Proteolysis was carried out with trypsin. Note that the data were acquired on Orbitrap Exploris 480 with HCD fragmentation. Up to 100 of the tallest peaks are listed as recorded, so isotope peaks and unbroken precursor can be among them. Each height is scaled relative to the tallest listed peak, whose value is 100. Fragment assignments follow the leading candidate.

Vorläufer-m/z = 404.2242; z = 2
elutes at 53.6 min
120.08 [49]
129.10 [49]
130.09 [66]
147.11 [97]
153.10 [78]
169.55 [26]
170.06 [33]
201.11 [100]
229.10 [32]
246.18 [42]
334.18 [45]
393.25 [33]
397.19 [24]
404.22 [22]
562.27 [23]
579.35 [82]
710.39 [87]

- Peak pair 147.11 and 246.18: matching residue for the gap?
  The peaks are 99.07 apart, matching valine (V) with residue mass 99.07.

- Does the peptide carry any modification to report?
  No, nothing to report.

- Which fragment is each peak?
  immonium F 120.08, y1-18 129.10, y1-17 130.09, y1 147.11, a2 201.11, b2 229.10, y2 246.18, internal SVF 334.18, y3 393.25, b4-18 397.19, b5 562.27, y5 579.35, y6 710.39

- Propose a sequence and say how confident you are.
  PMSVFVK
Confidence: very high
Alternatives: nothing close

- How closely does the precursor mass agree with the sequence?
  Since the calculated m/z is 404.2253, the error works out to -2.7 ppm.

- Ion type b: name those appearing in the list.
  b2 and b5.